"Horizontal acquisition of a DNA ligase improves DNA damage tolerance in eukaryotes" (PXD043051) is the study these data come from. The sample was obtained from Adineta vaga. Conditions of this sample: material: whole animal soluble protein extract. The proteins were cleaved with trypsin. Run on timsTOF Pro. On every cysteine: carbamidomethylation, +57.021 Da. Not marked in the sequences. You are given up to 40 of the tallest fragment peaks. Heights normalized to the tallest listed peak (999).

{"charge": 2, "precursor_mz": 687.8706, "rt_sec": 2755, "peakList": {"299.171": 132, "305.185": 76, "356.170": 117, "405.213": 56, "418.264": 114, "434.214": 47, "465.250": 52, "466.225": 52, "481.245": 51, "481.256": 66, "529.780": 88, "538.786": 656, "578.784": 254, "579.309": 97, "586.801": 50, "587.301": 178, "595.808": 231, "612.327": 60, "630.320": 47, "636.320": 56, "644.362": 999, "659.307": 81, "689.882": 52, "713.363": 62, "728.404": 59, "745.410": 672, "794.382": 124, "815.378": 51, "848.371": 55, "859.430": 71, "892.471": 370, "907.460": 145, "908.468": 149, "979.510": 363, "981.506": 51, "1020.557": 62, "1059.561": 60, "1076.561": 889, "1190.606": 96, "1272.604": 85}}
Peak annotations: b3 299.171, y3 305.185, y4 418.264, b5-H2O 465.250, b5-NH3 466.225, y9-H2O(2+) 481.256, y10-H2O(2+) 529.780, y10(2+) 538.786, y11-H2O(2+) 586.801, y11(2+) 595.808, b6 630.320, y6 644.362, int. PSFTPE 659.307, b7-H2O 713.363, y7 745.410, y8 892.471, y9 979.510, y10 1076.561, y11 1190.606
Sequences that fit:
- LANPSFTPEISAK, 0.99
Modifications: none
Elemental formula: C62H99N15O20
Cleavages seen: 8 of 12
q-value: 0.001
Precursor neutral mass: 1373.727 Da